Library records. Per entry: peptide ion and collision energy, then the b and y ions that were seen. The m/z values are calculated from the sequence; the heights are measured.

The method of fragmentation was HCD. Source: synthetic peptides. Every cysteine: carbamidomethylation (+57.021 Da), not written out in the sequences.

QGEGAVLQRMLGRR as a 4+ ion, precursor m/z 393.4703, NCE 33
130.085	23	y3+++
166.114	4	y2++
175.119	100	y1
186.087	4	b2
306.180	12	y7+++
316.687	6	y5++
331.220	5	y2
343.875	58	y8+++
376.898	86	y9+++
388.242	10	y3
394.737	5	y6++
400.577	53	y10+++
419.584	86	y11+++
458.767	45	y7++
462.598	14	y12+++
466.254	16	b13+++
481.605	5	y13+++
501.326	4	y4
515.309	83	y8++
564.843	40	y9++
600.361	10	y10++
628.872	26	y11++

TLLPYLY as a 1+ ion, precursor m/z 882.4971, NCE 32
215.139	63	b2
295.165	57	y2
328.223	13	b3
425.276	11	b4
458.229	13	y3
555.281	100	y4
588.339	16	b5
668.365	12	y5
701.423	7	b6

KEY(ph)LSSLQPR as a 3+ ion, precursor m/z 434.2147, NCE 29
136.589	5	y2++
175.119	51	y1
272.172	99	y2
351.149	6	b5++
400.230	100	y3
501.174	69	b3
513.314	39	y4
600.346	62	y5
614.259	42	b4
687.378	21	y6
701.291	9	b5
788.323	26	b6

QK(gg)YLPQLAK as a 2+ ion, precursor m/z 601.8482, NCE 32
147.113	15	y1
218.150	20	y2
331.234	15	y3
371.204	4	b2
372.706	3	b5++
436.735	2	b6++
459.293	4	y4
534.267	3	b3
537.819	3	y8++
556.345	100	y5
647.351	3	b4
669.429	21	y6
744.404	1	b5
832.493	38	y7
872.462	4	b6
1056.584	2	b8
1074.631	1	y8

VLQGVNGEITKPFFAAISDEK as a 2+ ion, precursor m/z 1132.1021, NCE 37
147.113	48	y1
213.160	46	b2
276.155	77	y2
341.218	25	b3
391.182	42	y3
398.240	68	b4
478.214	100	y4
497.308	13	b5
591.298	46	y5
662.336	49	y6
692.385	18	b13++
733.373	40	y7
880.441	35	y8
1124.562	100	y10
1252.657	19	y11
1353.705	23	y12
1466.789	12	y13

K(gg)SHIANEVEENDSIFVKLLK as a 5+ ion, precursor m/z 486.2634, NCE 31
147.113	24	y1
260.197	15	y2
326.182	8	b5++
373.281	12	y3
374.260	9	y6++
383.204	53	b6++
430.802	5	y7++
447.725	100	b7++
467.236	6	b3
474.318	12	y8++
497.259	8	b8++
501.376	23	y4
531.832	8	y9++
561.781	3	b9++
580.320	11	b4
588.853	24	y10++
600.444	18	y5
651.357	17	b5
653.374	19	y11++
717.896	26	y12++
747.513	49	y6
765.400	27	b6
860.597	11	y7
894.443	24	b7
947.629	12	y8
1062.656	7	y9
1176.699	3	y10

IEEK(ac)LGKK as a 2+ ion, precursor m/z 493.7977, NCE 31
147.113	16	y1
243.134	45	b2
275.208	5	y2
332.229	21	y3
372.177	4	b3
372.734	6	y6++
437.256	20	y7++
445.313	21	y4
542.282	11	b4
615.419	24	y5
655.366	2	b5
744.461	100	y6
840.483	1	b7
873.504	95	y7

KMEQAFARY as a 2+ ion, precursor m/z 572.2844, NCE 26
182.081	7	y1
260.143	30	b2
338.182	10	y2
389.185	23	b3
409.219	16	y3
481.747	43	b8++
508.237	7	y8++
517.244	5	b4
556.288	34	y4
588.281	8	b5
627.325	44	y5
735.349	5	b6
755.383	43	y6
806.387	3	b7
884.426	93	y7
1015.467	100	y8

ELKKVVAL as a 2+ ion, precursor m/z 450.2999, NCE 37
132.102	100	y1
203.139	71	y2
243.134	6	b2
302.207	3	y3
329.237	2	y6++
371.229	3	b3
384.753	4	b7++
385.779	2	y7++
499.324	8	b4
529.371	9	y5
598.392	14	b5
657.466	14	y6
697.461	6	b6
768.498	5	b7